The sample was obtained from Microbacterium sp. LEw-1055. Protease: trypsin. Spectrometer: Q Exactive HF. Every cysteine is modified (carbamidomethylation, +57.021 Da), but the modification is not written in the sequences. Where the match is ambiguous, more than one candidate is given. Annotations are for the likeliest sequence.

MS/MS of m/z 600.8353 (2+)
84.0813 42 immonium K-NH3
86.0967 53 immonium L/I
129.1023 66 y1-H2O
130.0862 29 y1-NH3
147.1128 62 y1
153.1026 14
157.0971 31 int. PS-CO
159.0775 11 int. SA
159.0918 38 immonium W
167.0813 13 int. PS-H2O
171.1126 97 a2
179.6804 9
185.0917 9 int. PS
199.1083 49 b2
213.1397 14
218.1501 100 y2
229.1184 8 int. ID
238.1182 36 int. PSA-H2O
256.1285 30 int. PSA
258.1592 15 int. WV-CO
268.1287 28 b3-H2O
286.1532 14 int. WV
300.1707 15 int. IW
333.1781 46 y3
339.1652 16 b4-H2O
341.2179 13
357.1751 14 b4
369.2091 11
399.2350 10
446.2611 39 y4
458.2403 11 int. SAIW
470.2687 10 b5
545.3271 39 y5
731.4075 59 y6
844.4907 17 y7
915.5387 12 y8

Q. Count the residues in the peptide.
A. Number of residues: 11.

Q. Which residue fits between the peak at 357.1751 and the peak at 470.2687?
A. gap=113.0936; residue=leucine or isoleucine (L/I); residue mass=113.0841

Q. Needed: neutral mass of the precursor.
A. 1199.656 Da, calculated as (m/z − 1.00728) × 2.

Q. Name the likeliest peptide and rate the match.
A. TPSAIWVIDAK (confidence 99%)